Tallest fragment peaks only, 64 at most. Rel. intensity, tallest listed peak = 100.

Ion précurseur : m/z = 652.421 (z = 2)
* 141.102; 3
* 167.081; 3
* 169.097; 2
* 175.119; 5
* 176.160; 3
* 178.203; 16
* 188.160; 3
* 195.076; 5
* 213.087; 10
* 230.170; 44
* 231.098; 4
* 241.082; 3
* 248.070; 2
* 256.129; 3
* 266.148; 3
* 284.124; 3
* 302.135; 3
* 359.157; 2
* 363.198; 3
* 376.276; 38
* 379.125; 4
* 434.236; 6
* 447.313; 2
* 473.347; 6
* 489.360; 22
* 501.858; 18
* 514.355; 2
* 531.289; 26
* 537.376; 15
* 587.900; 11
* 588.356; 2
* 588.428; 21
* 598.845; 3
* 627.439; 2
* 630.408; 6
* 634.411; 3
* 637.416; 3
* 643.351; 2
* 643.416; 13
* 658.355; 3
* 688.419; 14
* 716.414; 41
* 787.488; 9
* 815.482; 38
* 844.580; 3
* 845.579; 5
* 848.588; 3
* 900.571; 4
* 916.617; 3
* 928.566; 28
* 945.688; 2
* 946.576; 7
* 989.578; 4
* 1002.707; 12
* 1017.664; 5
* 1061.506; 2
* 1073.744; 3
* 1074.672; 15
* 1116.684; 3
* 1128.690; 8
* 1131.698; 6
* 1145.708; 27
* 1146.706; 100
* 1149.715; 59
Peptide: [+42.0106]-STAGK[+229.1629]VIK[+229.1629]
Probability: 0.99
Competing matches: none in contention
PTMs: acetylation on the N-terminus, a TMT 6/10/11-plex tag on K5 and a TMT 6/10/11-plex tag on K8
Calculated monoisotopic mass: 1302.8277 Da
Matched intensity: 50%
Backbone bonds with an ion: 7 of 7
Protein: Alcohol dehydrogenase 1 (Adh1, P00329)
Organism: Mus musculus
Precursor neutral mass: 1302.827 Da
Residues whose order the peaks leave open: none
Ion assignments: 230.17 is whole tag; 716.41 is b5; 815.48 is b6; 376.28 is y1; 928.57 is b7; 489.36 is y2; 588.43 is y3; 501.86 is y5^2; 537.38 is y6^2; 688.42 is a5; 643.42 is parent-18^2; 1002.71 is y5; 587.90 is y7^2; 213.09 is b2-18; 787.49 is a6; 473.35 is y4^2; 231.10 is b2; 900.57 is a7; 284.12 is b3-18; 1073.74 is y6; 302.14 is b3; 627.44 is int. GK[+229.1629]VI; 359.16 is b4; 945.69 is y4; 514.36 is int. GK[+229.1629]V

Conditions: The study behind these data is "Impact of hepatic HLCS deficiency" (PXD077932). Species: Mus musculus. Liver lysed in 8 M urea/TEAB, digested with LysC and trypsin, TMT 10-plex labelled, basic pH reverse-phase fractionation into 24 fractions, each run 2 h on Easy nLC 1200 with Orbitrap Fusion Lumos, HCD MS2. The sample: run type: fraction series; material: liver; genotype: Hlcs floxed; time: 24 h fasted; tmt mix: eGFP-injected control and iCre-injected Hlcs liver knockout; fraction: 5. Digestion enzyme: trypsin. Acquired on Orbitrap Fusion Lumos with HCD.